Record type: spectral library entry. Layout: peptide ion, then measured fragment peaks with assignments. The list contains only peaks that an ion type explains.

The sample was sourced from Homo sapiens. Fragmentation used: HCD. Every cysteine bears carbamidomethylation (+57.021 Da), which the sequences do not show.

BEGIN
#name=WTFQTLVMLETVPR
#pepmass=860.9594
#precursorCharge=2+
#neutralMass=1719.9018
101.071,"145" Q immonium
102.055,"90" E immonium
104.053,"69" M immonium
120.081,"999" F immonium
159.092,"554" W immonium
175.119,"150" y1
197.129,"57" int(VP)
201.124,"62" int(TV)
212.103,"112" int(QT-H2O)
215.139,"101" int(TL)
221.129,"120" int(TF-CO)
230.113,"66" int(QT)
249.123,"71" int(TF)
255.145,"223" y2-NH3
260.139,"171" a2
270.124,"293" b2-H2O
272.172,"359" y2
276.135,"198" int(FQ)
288.135,"236" b2
359.172,"145" int(TFQ-H2O)
371.241,"93" y3
377.182,"129" int(TFQ)
417.193,"136" b3-H2O
472.288,"317" y4
601.331,"171" y5
714.416,"258" y6
845.456,"700" y7
944.524,"741" y8
1057.609,"419" y9
1158.656,"572" y10
1269.694,"101" y11-NH3
1286.715,"247" y11
1433.782,"187" y12
1534.832,"69" y13
END
Confidence in the match: 0.99

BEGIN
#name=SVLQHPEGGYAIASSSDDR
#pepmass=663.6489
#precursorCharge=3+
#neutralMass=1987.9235
136.076,"290" Y immonium
157.134,"163" int(AI-CO)
158.092,"55" y1-NH3
159.076,"51" int(AS)
159.113,"223" a2
175.119,"372" y1
185.128,"89" int(AI)
187.108,"163" b2
242.150,"59" int(LQ)
273.119,"70" y2-NH3
290.146,"479" y2
300.191,"58" b3
379.209,"62" int(LQH)
405.173,"63" y3
428.250,"50" b4
492.204,"178" y4
537.312,"122" a5
565.310,"272" b5
579.236,"290" y5
645.341,"50" b6-NH3
648.263,"61" y6-H2O
666.268,"965" y6
719.292,"132" y7-H2O
737.306,"999" y7
791.408,"56" b7
850.390,"247" y8
905.449,"189" b9
1040.517,"128" a10
1068.510,"374" b10
1111.553,"79" a11
1139.547,"697" b11
END
Confidence in the match: 0.99

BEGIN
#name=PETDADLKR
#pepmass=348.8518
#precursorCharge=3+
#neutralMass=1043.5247
175.120,"235" y1
199.109,"206" a2
208.654,"64" y3²⁺
227.105,"186" b2
286.189,"33" y2-NH3
303.216,"61" y2
328.152,"56" b3
416.304,"170" y3
522.773,"999" prec²⁺
531.326,"42" y4
602.366,"212" y5
717.396,"77" y6
818.448,"320" y7
947.483,"142" y8
1044.541,"282" prec
END
Confidence in the match: 0.99